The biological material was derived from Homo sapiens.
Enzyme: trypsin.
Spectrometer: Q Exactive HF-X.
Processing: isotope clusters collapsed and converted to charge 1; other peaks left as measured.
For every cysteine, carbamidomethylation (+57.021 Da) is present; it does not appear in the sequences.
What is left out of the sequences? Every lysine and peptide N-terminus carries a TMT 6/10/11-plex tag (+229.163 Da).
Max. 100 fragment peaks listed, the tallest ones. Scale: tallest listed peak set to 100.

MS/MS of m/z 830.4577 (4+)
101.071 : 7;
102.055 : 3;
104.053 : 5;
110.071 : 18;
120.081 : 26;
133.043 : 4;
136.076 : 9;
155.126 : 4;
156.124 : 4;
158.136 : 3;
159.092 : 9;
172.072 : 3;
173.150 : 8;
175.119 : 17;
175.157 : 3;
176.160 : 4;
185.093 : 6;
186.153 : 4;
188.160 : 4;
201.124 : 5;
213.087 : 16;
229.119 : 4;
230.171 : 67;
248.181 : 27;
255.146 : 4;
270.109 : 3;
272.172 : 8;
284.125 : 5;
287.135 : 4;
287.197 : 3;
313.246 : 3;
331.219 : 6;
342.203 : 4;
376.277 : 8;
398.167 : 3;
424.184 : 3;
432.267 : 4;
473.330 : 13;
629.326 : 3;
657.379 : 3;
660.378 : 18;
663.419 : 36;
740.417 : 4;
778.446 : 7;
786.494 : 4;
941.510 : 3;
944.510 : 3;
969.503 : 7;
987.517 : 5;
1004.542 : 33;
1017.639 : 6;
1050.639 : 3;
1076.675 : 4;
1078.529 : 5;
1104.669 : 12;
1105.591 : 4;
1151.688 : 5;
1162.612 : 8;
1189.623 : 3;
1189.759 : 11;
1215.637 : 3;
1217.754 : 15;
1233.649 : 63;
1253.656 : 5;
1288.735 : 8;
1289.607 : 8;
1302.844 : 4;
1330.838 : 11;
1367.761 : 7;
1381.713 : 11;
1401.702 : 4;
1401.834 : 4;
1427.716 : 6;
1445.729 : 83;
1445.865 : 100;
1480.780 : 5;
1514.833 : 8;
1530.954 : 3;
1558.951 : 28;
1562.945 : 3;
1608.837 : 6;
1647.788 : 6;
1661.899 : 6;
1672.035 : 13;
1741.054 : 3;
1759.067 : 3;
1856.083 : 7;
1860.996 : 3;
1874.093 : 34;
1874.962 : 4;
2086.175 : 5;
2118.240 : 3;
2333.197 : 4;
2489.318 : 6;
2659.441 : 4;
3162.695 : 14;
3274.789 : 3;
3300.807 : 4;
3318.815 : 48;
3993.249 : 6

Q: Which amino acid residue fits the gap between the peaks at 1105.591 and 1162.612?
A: That is a gap of 57.021, so it matches glycine (G) (residue mass 57.021).

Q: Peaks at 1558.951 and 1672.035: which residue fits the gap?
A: Gap of 113.084 observed, consistent with residue mass 113.084 for leucine or isoleucine (L/I).

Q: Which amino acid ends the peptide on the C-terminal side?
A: The residue is arginine (R).

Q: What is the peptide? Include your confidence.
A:
  TTLDKSLLDIISDPDAGTPEDKMR 99%

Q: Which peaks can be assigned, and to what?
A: 175.119 y(1); 663.419 y(3); 778.446 y(4); 1004.542 y(6); 1105.591 y(7); 1162.612 y(8); 1233.649 y(9); 1445.729 y(11); 1647.788 y(13); 2659.441 y(20); 331.219 b(1); 432.267 b(2); 660.378 b(4); 1017.639 b(5); 1104.669 b(6); 1217.754 b(7); 1330.838 b(8); 1445.865 b(9); 1558.951 b(10); 1672.035 b(11); 1759.067 b(12); 1874.093 b(13); 2086.175 b(15); 987.517 y(6)-NH3; 1215.637 y(9)-H2O; 1427.716 y(11)-H2O; 1741.054 b(12)-H2O; 1856.083 b(13)-H2O; 1076.675 a(6); 1189.759 a(7); 1302.844 a(8); 1530.954 a(10); 3318.815 prec; 185.093 int(DP-CO); 201.124 int(SL); 213.087 int(DP); 229.119 int(LD); 284.125 int(PDA); 342.203 int(LLD); 102.055 Imm-E; 104.053 Imm-M; 230.171 tag ion